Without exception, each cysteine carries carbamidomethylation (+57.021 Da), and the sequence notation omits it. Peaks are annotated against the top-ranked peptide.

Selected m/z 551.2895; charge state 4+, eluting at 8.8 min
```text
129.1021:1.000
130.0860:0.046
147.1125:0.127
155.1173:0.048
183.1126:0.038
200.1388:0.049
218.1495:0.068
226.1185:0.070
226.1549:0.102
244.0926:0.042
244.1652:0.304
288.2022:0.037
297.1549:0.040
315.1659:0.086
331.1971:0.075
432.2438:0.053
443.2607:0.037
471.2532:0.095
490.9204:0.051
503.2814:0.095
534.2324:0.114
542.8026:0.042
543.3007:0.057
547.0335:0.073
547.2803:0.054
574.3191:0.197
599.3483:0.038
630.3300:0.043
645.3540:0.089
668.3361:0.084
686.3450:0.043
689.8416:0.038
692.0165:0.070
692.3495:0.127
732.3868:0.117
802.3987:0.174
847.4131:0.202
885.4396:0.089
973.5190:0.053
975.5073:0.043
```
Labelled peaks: 129.10 = y1-18 | 244.17 = y2 | 847.41 = y9 | 574.32 = y6 | 802.40 = y16^2+ | 147.11 = y1 | 692.35 = y21^3+ iso1 | 732.39 = y8 | 226.15 = y2-18 | 471.25 = b5 | 503.28 = y5 | 645.35 = y7 | 315.17 = b3 | 668.34 = y20^3+ | 331.20 = y3 | 547.03 = precursor-17^4+ | 692.02 = y21^3+ | 226.12 = internal-PQ | 547.28 = precursor-17^4+ iso1 | 432.24 = y4 | 490.92 = b14^3+ | 200.14 = b2 | 130.09 = y1-17 | 975.51 = y10 | 244.09 = internal-ADG | 297.15 = b3-18 | 183.11 = b2-17 | 599.35 = b6 | 689.84 = y14^2+ | 443.26 = a5
Interpretation: KADGVKPQTNSTKN[Deamidated]SAAATSPK (very high)
PTMs: deamidation on N14 | Elemental formula: C91H156N28O35 | Mass error: +0.0 ppm | Bond coverage: 16 of 21 | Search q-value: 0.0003 | Protein: Calcium/calmodulin-dependent protein kinase type II subunit beta (CAMK2B, Q13554) | Species: Homo sapiens

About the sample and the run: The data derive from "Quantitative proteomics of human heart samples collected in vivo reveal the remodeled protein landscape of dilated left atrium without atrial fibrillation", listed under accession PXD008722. Source organism: Homo sapiens. The sample: material: right atrium biopsy; clinical group: mitral valve regurgitation; fraction: 1. The proteins underwent trypsin digestion. Acquisition: HCD on Q Exactive.